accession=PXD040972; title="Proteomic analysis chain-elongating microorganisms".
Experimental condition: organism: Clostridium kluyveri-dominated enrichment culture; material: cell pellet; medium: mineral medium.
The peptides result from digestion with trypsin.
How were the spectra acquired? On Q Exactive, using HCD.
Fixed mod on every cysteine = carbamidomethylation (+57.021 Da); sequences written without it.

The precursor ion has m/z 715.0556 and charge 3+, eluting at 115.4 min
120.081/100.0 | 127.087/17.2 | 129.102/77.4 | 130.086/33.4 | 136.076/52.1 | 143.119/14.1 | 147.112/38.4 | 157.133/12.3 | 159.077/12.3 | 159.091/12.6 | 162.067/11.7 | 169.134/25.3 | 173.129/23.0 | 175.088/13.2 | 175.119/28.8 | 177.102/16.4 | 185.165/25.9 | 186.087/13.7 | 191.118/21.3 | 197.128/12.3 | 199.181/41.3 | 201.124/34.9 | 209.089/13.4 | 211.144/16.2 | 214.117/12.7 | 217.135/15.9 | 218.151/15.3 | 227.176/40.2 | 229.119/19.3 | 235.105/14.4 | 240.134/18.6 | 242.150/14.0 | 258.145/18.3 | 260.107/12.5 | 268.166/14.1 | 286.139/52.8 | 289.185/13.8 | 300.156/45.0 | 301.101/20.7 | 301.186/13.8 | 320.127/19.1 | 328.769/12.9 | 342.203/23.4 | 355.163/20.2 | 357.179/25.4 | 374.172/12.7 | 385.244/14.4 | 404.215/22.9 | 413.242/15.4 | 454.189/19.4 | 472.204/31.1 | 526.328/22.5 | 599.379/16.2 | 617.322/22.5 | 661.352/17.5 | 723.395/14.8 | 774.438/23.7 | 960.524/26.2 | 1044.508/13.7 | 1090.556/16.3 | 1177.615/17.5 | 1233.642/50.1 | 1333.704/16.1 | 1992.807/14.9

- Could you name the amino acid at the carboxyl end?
  Lysine, K.

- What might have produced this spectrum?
  DGIADIILVGSESVIKEN(+0.98)AAK (98%)

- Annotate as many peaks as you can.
  129.10 y1-H2O, 130.09 y1-NH3, 147.11 y1, 201.12 y2-NH3, 218.15 y2, 242.15 int(GIA), 258.15 a3, 286.14 b3, 289.19 y3, 300.16 int(IAD), 342.20 int(DII), 357.18 b4, 404.22 y4, 413.24 int(IADI), 454.19 b5-H2O, 472.20 b5, 617.32 y12²⁺, 661.35 y6, 723.40 y14²⁺, 774.44 y7, 960.52 y9, 1233.64 y12